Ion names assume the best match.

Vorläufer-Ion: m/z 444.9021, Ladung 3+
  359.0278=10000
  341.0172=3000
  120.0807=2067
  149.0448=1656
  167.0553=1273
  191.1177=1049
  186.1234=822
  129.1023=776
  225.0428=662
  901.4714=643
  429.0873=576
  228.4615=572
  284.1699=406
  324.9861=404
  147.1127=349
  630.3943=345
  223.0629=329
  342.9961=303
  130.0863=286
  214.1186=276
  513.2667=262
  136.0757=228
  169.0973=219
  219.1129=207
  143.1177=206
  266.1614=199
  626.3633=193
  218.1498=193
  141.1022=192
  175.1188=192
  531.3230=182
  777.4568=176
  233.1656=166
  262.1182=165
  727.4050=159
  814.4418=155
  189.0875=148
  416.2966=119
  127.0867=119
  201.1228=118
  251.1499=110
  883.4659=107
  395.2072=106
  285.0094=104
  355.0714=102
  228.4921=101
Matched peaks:
- y1, 147.11
- y2, 284.17
- y5, 626.36
- y6, 727.41
- y7, 814.44
- y8, 901.47
- b2, 219.11
- y1-H2O, 129.10
- y1-NH3, 130.09
- y2-H2O, 266.16
- y3-NH3, 395.21
- y8-H2O, 883.47
- a2, 191.12
- imm(F), 120.08
Sequences that fit: {"AFNVSSTLTQHK": 0.99}
Formula: C58H93N17O19 | Theoretical neutral mass: 1331.6834 Da | From protein: Zinc finger protein 724 (ZNF724, A8MTY0) | Species: Homo sapiens | Order taken from the database: A1-F2, N3-V4, L8-Q10

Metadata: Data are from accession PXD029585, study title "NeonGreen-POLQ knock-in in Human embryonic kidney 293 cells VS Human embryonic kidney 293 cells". The sample analysed here came from Homo sapiens. Sample details: strain: HEK-293T; material: nuclear extract; extract: mNeonGreen-Trap immunoprecipitation. The enzyme used for digestion was trypsin. Mass spectrometer Orbitrap Exploris 480, fragmentation HCD.